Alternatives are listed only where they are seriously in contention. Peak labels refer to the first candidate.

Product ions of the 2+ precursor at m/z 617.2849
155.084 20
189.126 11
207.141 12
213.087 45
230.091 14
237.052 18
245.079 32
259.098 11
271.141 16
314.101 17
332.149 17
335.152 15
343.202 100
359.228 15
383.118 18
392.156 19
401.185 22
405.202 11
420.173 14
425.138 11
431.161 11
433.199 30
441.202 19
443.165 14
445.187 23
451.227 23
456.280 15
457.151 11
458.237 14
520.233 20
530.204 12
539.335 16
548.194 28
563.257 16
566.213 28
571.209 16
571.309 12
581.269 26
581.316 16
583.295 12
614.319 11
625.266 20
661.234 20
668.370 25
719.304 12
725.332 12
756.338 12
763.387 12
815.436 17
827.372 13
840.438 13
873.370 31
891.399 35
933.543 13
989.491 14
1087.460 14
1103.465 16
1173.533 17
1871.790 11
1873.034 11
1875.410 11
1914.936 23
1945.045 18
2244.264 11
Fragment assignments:
* 189.126 = y2+
* 343.202 = y4+
* 456.280 = y5+
* 571.309 = y6+
* 668.370 = y7+
* 815.436 = y8+
* 989.491 = y10+
* 245.079 = b2+
* 566.213 = b5+
* 314.101 = b3-H2O+
* 548.194 = b5-H2O+
* 873.370 = b8-H2O+
Best hit: DESSFPDIPGAV [near certain]
Modified residues: none; Elemental formula: C54H80N12O21; Precursor mass error: -0.7 ppm; Explained intensity: 28%; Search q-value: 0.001; From protein: Amino acid transporter heavy chain SLC3A2 (SLC3A2, P08195); Location: 492-503; Residues the ladder does not order: D1-E2, P9-G10, A11-V12

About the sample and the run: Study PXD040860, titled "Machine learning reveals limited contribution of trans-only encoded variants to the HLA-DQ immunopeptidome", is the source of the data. The sample originates from Homo sapiens. Sample details: run type: fraction series; strain: IHW09004; material: HLA-homozygous B lymphoblastoid cells; medium: RPMI with 15% fetal bovine serum and sodium pyruvate; extract: HLA-DQ-bound peptides (SPVL3 antibody affinity eluate); fraction: RP-HPLC fraction 22. Digestion: none; peptides measured without protease treatment. Acquisition was done on TripleTOF 5600.